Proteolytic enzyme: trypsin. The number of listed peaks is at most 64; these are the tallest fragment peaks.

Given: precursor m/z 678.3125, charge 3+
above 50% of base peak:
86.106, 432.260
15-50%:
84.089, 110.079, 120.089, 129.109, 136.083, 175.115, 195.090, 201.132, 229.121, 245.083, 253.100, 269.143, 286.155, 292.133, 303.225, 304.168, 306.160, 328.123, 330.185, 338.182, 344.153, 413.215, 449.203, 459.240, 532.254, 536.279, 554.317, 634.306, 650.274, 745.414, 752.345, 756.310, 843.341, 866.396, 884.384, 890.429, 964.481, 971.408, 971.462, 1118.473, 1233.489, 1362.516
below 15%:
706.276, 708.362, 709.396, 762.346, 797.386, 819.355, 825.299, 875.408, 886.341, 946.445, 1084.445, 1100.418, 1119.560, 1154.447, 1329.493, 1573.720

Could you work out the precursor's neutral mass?
The m/z less the proton mass (1.00728), all multiplied by 3, is 2031.916 Da.

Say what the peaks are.
y2 (303.225) | y3 (432.260) | y5 (634.306) | y6 (797.386) | y7 (884.384) | y8 (971.462) | y9 (1118.473) | y10 (1233.489) | y7-H2O (866.396) | b3-H2O (328.123)

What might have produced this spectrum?
#1 ETDLIVEDFSSYSDERK (0.99)

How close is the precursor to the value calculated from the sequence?
With a calculated m/z of 678.3164, the error comes to -5.7 ppm.

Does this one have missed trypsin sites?
The peptide has 1, after R16.

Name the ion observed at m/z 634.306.
Peak m/z 634.306 -> y5: the last 5 residues (SDERK), charge 1+.